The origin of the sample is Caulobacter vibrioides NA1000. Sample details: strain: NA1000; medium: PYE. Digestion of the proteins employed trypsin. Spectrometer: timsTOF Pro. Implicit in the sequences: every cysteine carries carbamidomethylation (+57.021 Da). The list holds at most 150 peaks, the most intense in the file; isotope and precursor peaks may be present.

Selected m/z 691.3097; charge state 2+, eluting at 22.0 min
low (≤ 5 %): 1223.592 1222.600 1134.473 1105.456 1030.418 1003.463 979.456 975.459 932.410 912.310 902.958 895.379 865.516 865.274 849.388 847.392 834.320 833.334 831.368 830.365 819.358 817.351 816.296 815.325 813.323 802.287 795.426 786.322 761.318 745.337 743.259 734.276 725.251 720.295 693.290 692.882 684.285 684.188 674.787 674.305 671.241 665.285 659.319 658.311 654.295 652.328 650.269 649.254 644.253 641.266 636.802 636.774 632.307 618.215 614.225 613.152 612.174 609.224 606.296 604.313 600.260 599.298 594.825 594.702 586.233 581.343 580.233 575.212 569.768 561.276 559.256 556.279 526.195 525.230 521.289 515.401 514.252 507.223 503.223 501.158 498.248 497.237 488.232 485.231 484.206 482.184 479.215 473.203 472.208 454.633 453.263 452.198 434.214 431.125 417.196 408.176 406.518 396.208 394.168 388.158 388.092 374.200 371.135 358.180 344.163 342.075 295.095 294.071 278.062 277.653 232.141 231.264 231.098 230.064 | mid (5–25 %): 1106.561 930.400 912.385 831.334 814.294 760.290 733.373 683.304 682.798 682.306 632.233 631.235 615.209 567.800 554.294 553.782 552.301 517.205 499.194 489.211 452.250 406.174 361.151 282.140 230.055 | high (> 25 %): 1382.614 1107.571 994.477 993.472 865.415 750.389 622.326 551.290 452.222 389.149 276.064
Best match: CDLQDQAVGYGR
Match confidence: very strong, 99%
Elemental formula: C56H88N18O21S | Theoretical neutral mass: 1380.6092 Da | Explained intensity: 57% | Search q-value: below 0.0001 | Protein match: NADH-quinone oxidoreductase (nuoG, A0A0H3C8S6) | Species: Caulobacter vibrioides
Labelled peaks: 452.22 y4+, 865.42 y8+, 993.47 y9+, 750.39 y7+, 389.15 b3+, 276.06 b2+, 622.33 y6+, 551.29 y5+, 994.48 y9+ isotope, 1106.56 y10+, 682.80 parent-NH3++, 831.33 b7+, 517.21 b4+, 361.15 a3+, 499.19 b4-H2O+, 683.30 parent-NH3++ isotope, 912.39 b8-H2O+, 682.31 parent-H2O++, 760.29 b6+, 615.21 b5-NH3+, 930.40 b8+, 553.78 y10++, 489.21 a4+, 733.37 y7-NH3+, 814.29 b7-NH3+, 232.14 y2+, 813.32 b7-H2O+, 371.14 b3-H2O+, 975.46 y9-H2O+, 743.26 b6-NH3+, 488.23 y9-H2O++, 485.23 int. LQDQ, 614.23 b5-H2O+, 497.24 y9++, 847.39 y8-H2O+, 434.21 y4-H2O+